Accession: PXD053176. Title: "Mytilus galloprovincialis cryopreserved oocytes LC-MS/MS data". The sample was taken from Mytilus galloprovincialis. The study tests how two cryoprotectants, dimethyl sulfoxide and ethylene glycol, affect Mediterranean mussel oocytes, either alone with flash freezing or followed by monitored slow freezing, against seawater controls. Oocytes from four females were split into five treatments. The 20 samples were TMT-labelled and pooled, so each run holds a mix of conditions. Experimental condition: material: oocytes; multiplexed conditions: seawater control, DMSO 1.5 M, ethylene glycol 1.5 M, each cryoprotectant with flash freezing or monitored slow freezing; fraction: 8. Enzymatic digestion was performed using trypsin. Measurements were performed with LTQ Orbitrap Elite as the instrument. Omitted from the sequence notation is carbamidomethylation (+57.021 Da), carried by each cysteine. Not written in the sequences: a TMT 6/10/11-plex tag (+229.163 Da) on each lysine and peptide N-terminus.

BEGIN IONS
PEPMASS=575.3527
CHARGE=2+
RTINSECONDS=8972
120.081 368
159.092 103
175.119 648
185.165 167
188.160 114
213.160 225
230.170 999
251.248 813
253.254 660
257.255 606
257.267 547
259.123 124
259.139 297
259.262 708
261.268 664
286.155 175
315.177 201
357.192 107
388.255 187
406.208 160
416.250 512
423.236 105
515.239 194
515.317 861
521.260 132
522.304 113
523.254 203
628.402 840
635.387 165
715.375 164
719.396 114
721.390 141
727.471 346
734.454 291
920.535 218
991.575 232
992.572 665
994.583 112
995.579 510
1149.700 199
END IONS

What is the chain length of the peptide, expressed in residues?
7 amino acid residues.

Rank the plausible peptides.
WVIVFTR (very strong)

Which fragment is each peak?
immonium F 120.081
immonium W 159.092
y1 175.119
tag ion 230.170
y2-NH3 259.139
a1 388.255
y3-NH3 406.208
b1 416.250
y3 423.236
b2 515.317
y4 522.304
b3 628.402
y5 635.387
b4 727.471
y6 734.454
parent 1149.700

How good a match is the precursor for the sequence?
The calculated m/z is 575.3527, so the error is -0.1 ppm.

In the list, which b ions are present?
b1, b2, b3 and b4.

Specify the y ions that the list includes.
y1, y3, y4, y5 and y6.